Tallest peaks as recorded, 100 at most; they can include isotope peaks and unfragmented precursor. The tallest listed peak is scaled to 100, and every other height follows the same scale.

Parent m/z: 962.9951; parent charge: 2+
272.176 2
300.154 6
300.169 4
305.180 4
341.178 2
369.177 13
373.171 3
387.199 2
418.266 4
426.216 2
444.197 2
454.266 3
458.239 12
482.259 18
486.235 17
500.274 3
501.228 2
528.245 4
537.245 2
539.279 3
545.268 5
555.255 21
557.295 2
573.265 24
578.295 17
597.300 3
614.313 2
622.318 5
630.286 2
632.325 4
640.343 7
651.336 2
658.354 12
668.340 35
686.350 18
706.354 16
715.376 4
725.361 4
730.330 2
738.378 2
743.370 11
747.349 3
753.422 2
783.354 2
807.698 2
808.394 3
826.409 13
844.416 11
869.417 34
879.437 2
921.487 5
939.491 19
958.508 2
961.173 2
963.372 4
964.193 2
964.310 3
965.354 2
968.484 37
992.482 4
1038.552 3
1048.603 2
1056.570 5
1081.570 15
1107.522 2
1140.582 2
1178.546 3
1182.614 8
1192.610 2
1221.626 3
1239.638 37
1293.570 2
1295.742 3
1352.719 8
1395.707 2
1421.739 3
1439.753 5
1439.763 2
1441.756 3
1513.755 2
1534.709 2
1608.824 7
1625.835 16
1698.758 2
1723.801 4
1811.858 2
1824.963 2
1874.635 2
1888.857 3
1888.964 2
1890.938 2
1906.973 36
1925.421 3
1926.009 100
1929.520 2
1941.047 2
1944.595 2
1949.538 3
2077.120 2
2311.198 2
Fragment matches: y3 (305.180), y4 (418.266), y5 (578.295), y6 (706.354), y7 (869.417), y8 (968.484), y9 (1081.570), y10 (1182.614), y11 (1239.638), y12 (1352.719), y13 (1439.753), y14 (1625.835), b3 (300.154), b4 (486.235), b5 (573.265), b6 (686.350), b7 (743.370), b8 (844.416), b10 (1056.570), y11-H2O (1221.626), y13-H2O (1421.739), b5-H2O (555.255), b6-H2O (668.340), b7-H2O (725.361), b8-H2O (826.409), b9-H2O (939.491), b10-H2O (1038.552), a4 (458.239), a5 (545.268), a6 (658.354), a7 (715.376), internal-LW-CO (272.176), internal-LW (300.169), internal-LWS (387.199)
Proposed sequence: ADLWSIGTIVYQC(cam)LTGK
Chance of being right: 0.99
Molecular formula: C87H137N21O26S
Calculated monoisotopic mass: 1923.9764 Da
Precursor error: -0.4 ppm
Matched intensity: 57%
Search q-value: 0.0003
Protein: Serine/threonine-protein kinase ULK1 (Ulk1, O70405)
Taxon: Mus musculus
Measured neutral mass: 1923.976 Da
Order not fixed by the main ion series: A1-L3, T15-K17

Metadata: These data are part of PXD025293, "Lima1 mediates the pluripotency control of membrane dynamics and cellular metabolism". This sample is of Mus musculus origin. Sample conditions: treatment: proximity-dependent biotinylation of Lima1 interactors; extract: anti-biotin antibody enrichment of biotinylated peptides. enzyme=trypsin. Which instrument? timsTOF Pro. Note that fragments of known charge are reported as if singly charged.